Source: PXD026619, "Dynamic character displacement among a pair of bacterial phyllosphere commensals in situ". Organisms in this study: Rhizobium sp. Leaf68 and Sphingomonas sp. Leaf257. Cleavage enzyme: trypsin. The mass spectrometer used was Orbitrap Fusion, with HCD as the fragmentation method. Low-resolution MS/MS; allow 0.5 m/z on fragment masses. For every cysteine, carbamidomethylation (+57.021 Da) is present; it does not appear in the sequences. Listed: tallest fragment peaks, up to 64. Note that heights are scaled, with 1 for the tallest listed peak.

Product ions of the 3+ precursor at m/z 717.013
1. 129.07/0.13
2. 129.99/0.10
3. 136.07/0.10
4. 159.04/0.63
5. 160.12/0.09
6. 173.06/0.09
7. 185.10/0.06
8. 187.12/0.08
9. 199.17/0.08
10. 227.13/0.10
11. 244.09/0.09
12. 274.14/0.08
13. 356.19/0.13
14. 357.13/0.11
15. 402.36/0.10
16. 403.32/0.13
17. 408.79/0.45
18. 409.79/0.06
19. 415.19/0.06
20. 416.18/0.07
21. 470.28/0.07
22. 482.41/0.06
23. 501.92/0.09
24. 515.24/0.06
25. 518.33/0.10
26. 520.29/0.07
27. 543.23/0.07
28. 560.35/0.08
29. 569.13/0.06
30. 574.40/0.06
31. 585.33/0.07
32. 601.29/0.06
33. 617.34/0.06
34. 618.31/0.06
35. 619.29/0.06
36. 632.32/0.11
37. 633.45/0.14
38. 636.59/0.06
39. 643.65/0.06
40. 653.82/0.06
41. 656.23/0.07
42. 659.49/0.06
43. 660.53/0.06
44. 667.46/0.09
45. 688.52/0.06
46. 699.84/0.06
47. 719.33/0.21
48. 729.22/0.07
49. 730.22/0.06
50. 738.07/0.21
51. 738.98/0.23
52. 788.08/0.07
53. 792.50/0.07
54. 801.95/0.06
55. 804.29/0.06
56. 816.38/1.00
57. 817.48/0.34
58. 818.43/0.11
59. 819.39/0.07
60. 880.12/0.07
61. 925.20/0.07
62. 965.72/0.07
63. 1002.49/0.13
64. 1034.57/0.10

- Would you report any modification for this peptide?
  No modification to report.

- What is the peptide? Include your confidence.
  - DGQDVYLKDIWPSNDEVR, high

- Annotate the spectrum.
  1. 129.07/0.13 [?]
2. 129.99/0.10 [?]
3. 136.07/0.10 [immonium Y]
4. 159.04/0.63 [immonium W]
5. 160.12/0.09 [?]
6. 173.06/0.09 [b2]
7. 185.10/0.06 [?]
8. 187.12/0.08 [?]
9. 199.17/0.08 [?]
10. 227.13/0.10 [?]
11. 244.09/0.09 [?]
12. 274.14/0.08 [y2]
13. 356.19/0.13 [?]
14. 357.13/0.11 [?]
15. 402.36/0.10 [?]
16. 403.32/0.13 [y3]
17. 408.79/0.45 [y7 2+]
18. 409.79/0.06 [?]
19. 415.19/0.06 [?]
20. 416.18/0.07 [b4]
21. 470.28/0.07 [?]
22. 482.41/0.06 [?]
23. 501.92/0.09 [y8 2+]
24. 515.24/0.06 [b5]
25. 518.33/0.10 [y4]
26. 520.29/0.07 [?]
27. 543.23/0.07 [?]
28. 560.35/0.08 [?]
29. 569.13/0.06 [?]
30. 574.40/0.06 [b10 2+]
31. 585.33/0.07 [?]
32. 601.29/0.06 [?]
33. 617.34/0.06 [?]
34. 618.31/0.06 [?]
35. 619.29/0.06 [?]
36. 632.32/0.11 [y5]
37. 633.45/0.14 [?]
38. 636.59/0.06 [?]
39. 643.65/0.06 [?]
40. 653.82/0.06 [?]
41. 656.23/0.07 [?]
42. 659.49/0.06 [?]
43. 660.53/0.06 [?]
44. 667.46/0.09 [b11 2+]
45. 688.52/0.06 [?]
46. 699.84/0.06 [?]
47. 719.33/0.21 [y6]
48. 729.22/0.07 [?]
49. 730.22/0.06 [?]
50. 738.07/0.21 [?]
51. 738.98/0.23 [?]
52. 788.08/0.07 [?]
53. 792.50/0.07 [?]
54. 801.95/0.06 [?]
55. 804.29/0.06 [?]
56. 816.38/1.00 [y7]
57. 817.48/0.34 [y7 M+1]
58. 818.43/0.11 [?]
59. 819.39/0.07 [?]
60. 880.12/0.07 [?]
61. 925.20/0.07 [y15 2+]
62. 965.72/0.07 [?]
63. 1002.49/0.13 [y8]
64. 1034.57/0.10 [b9]